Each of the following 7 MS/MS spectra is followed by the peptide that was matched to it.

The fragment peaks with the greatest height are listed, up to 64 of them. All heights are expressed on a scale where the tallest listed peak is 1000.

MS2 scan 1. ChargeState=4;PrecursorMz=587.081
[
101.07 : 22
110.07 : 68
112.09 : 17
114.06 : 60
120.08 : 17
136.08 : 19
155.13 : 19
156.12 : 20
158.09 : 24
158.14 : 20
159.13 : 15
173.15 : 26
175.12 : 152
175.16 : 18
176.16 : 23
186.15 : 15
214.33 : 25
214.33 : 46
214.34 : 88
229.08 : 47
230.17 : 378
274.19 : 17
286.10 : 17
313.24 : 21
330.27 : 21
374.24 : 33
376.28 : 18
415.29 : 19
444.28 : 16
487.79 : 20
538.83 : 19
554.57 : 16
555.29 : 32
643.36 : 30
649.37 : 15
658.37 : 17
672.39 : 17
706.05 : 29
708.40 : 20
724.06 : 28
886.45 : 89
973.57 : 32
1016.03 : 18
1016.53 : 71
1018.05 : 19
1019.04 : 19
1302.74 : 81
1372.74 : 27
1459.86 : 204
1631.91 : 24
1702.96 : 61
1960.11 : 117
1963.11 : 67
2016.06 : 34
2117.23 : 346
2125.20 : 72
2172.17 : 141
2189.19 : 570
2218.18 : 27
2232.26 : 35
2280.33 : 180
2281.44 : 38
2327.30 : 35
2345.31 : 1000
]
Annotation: 175.12 (y1 +R); 374.24 (y4 2+ +K[+229.1629]SQ); 973.57 (y6 +PE); 444.28 (y7 3+ +K[+229.1629]); 1459.86 (y8 +E); 1631.91 (y10 +GD); 1702.96 (y11 +A); 2117.23 (y13 +GK[+229.1629]); 2232.26 (y14 +D); 114.06 (b1 +[+42.0106]-A); 229.08 (b2 +D); 286.10 (b3 +G); 643.36 (b4 +K[+229.1629]); 886.45 (b7 +AGD); 1372.74 (b9 +EK[+229.1629]); 158.09 (y1-NH3); 2345.31 (p); 101.07 (imm(Q)); 112.09 (imm(R-NH3)); 230.17 (whole tag)
Top hit: [+42.0106]-ADGK[+229.1629]AGDEK[+229.1629]PEK[+229.1629]SQR, very high, 99%
Mods: acetylation on the N-terminus, a TMT 6/10/11-plex tag on K4, a TMT 6/10/11-plex tag on K9 and a TMT 6/10/11-plex tag on K12 | Matched intensity: 54% | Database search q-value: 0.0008 | From protein: PEST proteolytic signal-containing nuclear protein (PCNP, Q8WW12) | Order not fixed by the main ion series: G6-D7, P10-E11, K12-Q14

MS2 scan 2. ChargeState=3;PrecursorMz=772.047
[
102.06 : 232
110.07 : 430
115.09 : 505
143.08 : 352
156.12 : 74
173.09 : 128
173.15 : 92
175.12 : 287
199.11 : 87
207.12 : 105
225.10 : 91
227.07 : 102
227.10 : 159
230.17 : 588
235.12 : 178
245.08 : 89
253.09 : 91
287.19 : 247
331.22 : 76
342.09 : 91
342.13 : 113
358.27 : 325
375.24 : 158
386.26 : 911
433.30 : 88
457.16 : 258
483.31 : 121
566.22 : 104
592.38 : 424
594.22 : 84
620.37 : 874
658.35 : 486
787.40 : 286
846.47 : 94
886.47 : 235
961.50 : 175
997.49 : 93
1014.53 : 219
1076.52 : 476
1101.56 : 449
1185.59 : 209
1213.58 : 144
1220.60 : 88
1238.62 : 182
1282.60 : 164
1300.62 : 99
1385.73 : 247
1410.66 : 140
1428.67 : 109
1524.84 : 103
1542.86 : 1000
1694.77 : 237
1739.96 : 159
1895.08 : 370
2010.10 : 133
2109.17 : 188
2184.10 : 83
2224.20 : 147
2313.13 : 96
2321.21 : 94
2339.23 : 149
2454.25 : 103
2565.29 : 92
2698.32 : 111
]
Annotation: 175.12 (y1 +R); 375.24 (y3 +SL); 658.35 (y6 +GPE); 787.40 (y7 +E); 886.47 (y8 +V); 1014.53 (y9 +Q); 1101.56 (y10 +S); 1238.62 (y11 +H); 1694.77 (y15); 287.19 (b1 +[+229.1629]-G); 386.26 (b2 +V); 483.31 (b3 +P); 620.37 (b4 +H); 846.47 (b6 +PE); 961.50 (b7 +D); 1076.52 (b8 +D); 1213.58 (b9 +H); 1300.62 (b10 +S); 1428.67 (b11 +Q); 997.49 (y9-NH3); 1220.60 (y11-H2O); 1282.60 (b10-H2O); 1410.66 (b11-H2O); 358.27 (a2); 592.38 (a4); 1185.59 (a9); 199.11 (internal PE-CO); 207.12 (internal PH-CO); 225.10 (internal HS); 227.07 (internal ED-H2O); 227.10 (internal PE); 235.12 (internal PH); 245.08 (internal ED); 253.09 (internal DH); 342.13 (internal PED); 457.16 (internal PEDD); 594.22 (internal PEDDH); 102.06 (imm(E)); 110.07 (imm(H)); 230.17 (whole tag)
Top hit: [+229.1629]-GVPHPEDDHSQVEGPESLR, very high, 99%
Mods: a TMT 6/10/11-plex tag on the N-terminus | Matched intensity: 68% | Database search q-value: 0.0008 | From protein: Pyridoxal-dependent decarboxylase domain-containing protein 1 (PDXDC1, Q6P996) | Order not fixed by the main ion series: P5-E6, G14-E16, S17-L18

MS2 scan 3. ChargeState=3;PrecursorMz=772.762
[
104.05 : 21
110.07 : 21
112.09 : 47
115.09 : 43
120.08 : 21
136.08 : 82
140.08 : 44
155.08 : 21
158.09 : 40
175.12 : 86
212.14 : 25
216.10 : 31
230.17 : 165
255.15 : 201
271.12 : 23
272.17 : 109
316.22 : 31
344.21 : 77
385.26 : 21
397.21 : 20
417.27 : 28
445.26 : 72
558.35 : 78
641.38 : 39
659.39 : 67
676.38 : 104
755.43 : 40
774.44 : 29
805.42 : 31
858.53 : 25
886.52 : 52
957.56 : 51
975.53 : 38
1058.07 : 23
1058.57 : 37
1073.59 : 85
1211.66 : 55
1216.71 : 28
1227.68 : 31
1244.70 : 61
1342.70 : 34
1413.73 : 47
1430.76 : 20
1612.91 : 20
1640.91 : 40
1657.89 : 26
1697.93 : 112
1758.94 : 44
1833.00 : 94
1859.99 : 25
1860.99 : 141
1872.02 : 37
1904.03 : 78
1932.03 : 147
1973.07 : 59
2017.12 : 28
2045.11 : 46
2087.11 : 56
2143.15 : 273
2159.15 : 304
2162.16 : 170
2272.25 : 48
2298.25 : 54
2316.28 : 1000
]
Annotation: 175.12 (y1 +R); 272.17 (y2 +P); 385.26 (y3 +L); 676.38 (y6 +GYA); 805.42 (y7 +E); 975.53 (y9 +GL); 1430.76 (y13); 1657.89 (y15 +NI); 1758.94 (y16 +T); 1872.02 (y17 +L); 1973.07 (y18 +T); 344.21 (b1 +[+229.1629]-N); 445.26 (b2 +T); 558.35 (b3 +L); 659.39 (b4 +T); 886.52 (b6 +NI); 957.56 (b7 +A); 1244.70 (b9 +MR); 1640.91 (b13); 1697.93 (b14 +G); 1860.99 (b15 +Y); 1932.03 (b16 +A); 2045.11 (b17 +L); 158.09 (y1-NH3); 255.15 (y2-NH3); 1211.66 (y11-NH3); 1342.70 (y12-NH3); 1413.73 (y13-NH3); 641.38 (b4-H2O); 755.43 (b5-H2O); 1227.68 (b9-NH3); 316.22 (a1); 417.27 (a2); 858.53 (a6); 1216.71 (a9); 1612.91 (a13); 1833.00 (a15); 1904.03 (a16); 2017.12 (a17); 2316.28 (p); 155.08 (internal PG); 216.10 (internal TN); 397.21 (internal PGLE); 104.05 (imm(M)); 112.09 (imm(R-NH3)); 136.08 (imm(Y)); 230.17 (whole tag)
Top hit: [+229.1629]-NTLTNIAMRPGLEGYALPR, very high, 99%
Mods: a TMT 6/10/11-plex tag on the N-terminus | Matched intensity: 74% | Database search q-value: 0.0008 | From protein: DNA replication licensing factor MCM5 (MCM5, P33992) | Order not fixed by the main ion series: N5-I6, M8-R9, G11-L12

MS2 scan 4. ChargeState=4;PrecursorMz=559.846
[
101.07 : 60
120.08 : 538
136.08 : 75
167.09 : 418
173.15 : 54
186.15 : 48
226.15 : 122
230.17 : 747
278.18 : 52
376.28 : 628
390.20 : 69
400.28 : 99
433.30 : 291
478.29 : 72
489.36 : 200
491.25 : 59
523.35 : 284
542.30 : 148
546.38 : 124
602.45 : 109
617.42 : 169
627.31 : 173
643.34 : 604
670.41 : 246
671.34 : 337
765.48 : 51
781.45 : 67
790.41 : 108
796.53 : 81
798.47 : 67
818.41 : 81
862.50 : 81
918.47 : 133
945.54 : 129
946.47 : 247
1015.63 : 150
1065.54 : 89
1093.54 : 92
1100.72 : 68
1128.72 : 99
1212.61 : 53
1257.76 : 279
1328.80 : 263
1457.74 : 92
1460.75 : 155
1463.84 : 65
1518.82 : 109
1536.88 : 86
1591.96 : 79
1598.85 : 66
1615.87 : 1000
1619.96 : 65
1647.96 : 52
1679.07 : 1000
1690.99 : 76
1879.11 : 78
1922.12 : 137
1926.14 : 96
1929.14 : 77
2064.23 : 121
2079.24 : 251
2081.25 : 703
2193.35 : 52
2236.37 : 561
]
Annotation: 376.28 (y1 +K[+229.1629]); 433.30 (y2 +G); 546.38 (y3 +I); 617.42 (y4 +A); 478.29 (b2 +[+229.1629]-FT); 862.50 (b5 +LRD); 1619.96 (b10); 1690.99 (b11 +A); 1591.96 (a10); 2236.37 (p); 120.08 (imm(F)); 230.17 (whole tag)
Top hit: [+229.1629]-FTLRDEGK[+229.1629]TIAIGK[+229.1629], high, 90%
Mods: a TMT 6/10/11-plex tag on the N-terminus, a TMT 6/10/11-plex tag on K8 and a TMT 6/10/11-plex tag on K14 | Matched intensity: 27% | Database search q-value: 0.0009 | Order not fixed by the main ion series: F1-T2, L3-D5, E6-I10

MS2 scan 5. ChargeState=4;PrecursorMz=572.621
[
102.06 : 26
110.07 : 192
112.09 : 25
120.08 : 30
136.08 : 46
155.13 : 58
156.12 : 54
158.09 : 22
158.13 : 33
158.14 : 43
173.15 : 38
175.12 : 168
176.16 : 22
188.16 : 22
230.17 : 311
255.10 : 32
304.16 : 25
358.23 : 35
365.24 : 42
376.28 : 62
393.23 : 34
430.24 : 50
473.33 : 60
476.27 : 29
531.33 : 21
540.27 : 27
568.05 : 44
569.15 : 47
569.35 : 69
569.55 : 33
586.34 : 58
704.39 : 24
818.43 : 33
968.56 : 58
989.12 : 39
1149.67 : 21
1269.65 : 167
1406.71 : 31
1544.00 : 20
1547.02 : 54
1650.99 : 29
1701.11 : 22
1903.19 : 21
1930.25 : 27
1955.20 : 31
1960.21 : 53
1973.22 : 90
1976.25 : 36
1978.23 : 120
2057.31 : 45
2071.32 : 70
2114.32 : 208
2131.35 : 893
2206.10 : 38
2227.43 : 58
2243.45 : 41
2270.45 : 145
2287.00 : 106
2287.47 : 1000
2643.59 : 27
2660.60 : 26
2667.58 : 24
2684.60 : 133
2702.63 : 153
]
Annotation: 175.12 (y1 +R); 430.24 (y4 +PGT); 568.05 (y9 3+); 1930.25 (y11 +LD); 358.23 (b1 +[+229.1629]-Q); 586.34 (b3 +LD); 158.09 (y1-NH3); 2287.47 (p); 112.09 (imm(R-NH3)); 230.17 (whole tag)
Top hit: [+229.1629]-QLDK[+229.1629]SK[+229.1629]LK[+229.1629]PGTR, high, 90%
Mods: a TMT 6/10/11-plex tag on the N-terminus, a TMT 6/10/11-plex tag on K4, a TMT 6/10/11-plex tag on K6 and a TMT 6/10/11-plex tag on K8 | Matched intensity: 31% | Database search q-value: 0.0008 | From protein: 26S proteasome regulatory subunit 10B (PSMC6, P62333) | Order not fixed by the main ion series: L2-D3, K4-K8, P9-T11

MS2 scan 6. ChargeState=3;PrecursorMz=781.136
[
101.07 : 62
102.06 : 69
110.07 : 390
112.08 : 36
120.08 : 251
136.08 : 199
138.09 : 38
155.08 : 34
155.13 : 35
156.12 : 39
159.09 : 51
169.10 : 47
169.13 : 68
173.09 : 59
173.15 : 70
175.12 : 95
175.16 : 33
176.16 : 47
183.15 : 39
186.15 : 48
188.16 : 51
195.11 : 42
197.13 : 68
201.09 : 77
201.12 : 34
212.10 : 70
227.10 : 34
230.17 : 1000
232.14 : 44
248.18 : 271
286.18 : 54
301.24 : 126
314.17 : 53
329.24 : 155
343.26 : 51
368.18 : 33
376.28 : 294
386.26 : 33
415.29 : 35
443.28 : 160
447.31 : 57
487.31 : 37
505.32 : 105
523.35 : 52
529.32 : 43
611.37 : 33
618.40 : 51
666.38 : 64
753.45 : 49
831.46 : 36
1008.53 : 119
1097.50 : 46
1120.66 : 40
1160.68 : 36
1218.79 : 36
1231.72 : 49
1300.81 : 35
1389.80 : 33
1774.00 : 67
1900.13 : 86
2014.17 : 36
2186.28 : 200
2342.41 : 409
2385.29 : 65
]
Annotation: 376.28 (y1 +K[+229.1629]); 505.32 (y2 +E); 618.40 (y3 +I); 329.24 (b1 +[+229.1629]-V); 443.28 (b2 +N); 611.37 (b4 +PA); 753.45 (b6 +AA); 487.31 (y2-H2O); 301.24 (a1); 415.29 (a2); 102.06 (imm(E)); 230.17 (whole tag)
Top hit: [+229.1629]-VNPAAALEELEK[+229.1629]IEK[+229.1629], very high, 99%
Mods: a TMT 6/10/11-plex tag on the N-terminus, a TMT 6/10/11-plex tag on K12 and a TMT 6/10/11-plex tag on K15 | Matched intensity: 34% | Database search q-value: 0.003 | From protein: U3 small nucleolar RNA-associated protein 14 homolog A (UTP14A, Q9BVJ6) | Order not fixed by the main ion series: P3-A4, L7-K12

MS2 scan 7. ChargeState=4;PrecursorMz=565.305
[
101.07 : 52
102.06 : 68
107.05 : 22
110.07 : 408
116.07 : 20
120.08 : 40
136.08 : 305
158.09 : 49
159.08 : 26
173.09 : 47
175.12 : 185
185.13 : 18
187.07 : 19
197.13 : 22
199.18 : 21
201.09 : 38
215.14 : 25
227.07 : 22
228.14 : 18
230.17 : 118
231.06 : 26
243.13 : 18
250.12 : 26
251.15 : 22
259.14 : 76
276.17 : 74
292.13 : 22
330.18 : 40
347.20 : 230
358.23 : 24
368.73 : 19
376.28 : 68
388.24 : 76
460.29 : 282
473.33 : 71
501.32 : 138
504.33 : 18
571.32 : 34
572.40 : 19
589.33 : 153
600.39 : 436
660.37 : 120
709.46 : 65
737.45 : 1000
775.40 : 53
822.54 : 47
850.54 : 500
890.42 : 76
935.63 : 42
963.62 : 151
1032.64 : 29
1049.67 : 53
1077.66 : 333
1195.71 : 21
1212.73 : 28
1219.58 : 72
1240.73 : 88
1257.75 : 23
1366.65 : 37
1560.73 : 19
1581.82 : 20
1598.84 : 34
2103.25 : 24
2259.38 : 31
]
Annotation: 175.12 (y1 +R); 276.17 (y2 +T); 347.20 (y3 +A); 460.29 (y4 +L); 589.33 (y5 +E); 660.37 (y6 +A); 775.40 (y7 +D); 890.42 (y8 +D); 388.24 (b2 +[+229.1629]-SA); 501.32 (b3 +I); 600.39 (b4 +V); 737.45 (b5 +H); 850.54 (b6 +L); 963.62 (b7 +I); 1077.66 (b8 +N); 1240.73 (b9 +Y); 1598.84 (b12 +QDD); 158.09 (y1-NH3); 259.14 (y2-NH3); 330.18 (y3-NH3); 571.32 (y5-H2O); 1581.82 (b12-NH3); 473.33 (a3); 572.40 (a4); 709.46 (a5); 822.54 (a6); 935.63 (a7); 1049.67 (a8); 1212.73 (a9); 159.08 (internal DA-CO); 173.09 (internal AT); 185.13 (internal AI); 187.07 (internal DA); 201.09 (internal AE); 215.14 (internal EL-CO); 228.14 (internal IN); 231.06 (internal DD); 243.13 (internal EL); 251.15 (internal HL); 292.13 (internal YQ); 101.07 (imm(Q)); 102.06 (imm(E)); 110.07 (imm(H)); 136.08 (imm(Y)); 230.17 (whole tag)
Top hit: [+229.1629]-SAIVHLINYQDDAELATR, very high, 99%
Mods: a TMT 6/10/11-plex tag on the N-terminus | Matched intensity: 91% | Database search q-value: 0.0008 | From protein: Junction plakoglobin (JUP, P14923) | Order not fixed by the main ion series: S1-A2

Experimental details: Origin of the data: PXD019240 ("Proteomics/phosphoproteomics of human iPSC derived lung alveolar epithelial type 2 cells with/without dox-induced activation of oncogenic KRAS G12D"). The biological source of the sample is Homo sapiens. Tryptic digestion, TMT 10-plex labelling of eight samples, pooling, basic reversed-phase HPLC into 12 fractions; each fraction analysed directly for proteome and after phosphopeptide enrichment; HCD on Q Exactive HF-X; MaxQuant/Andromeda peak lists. Enzyme: trypsin. Acquisition instrument: Q Exactive HF-X. Processing: isotope clusters collapsed and converted to charge 1; other peaks left as measured.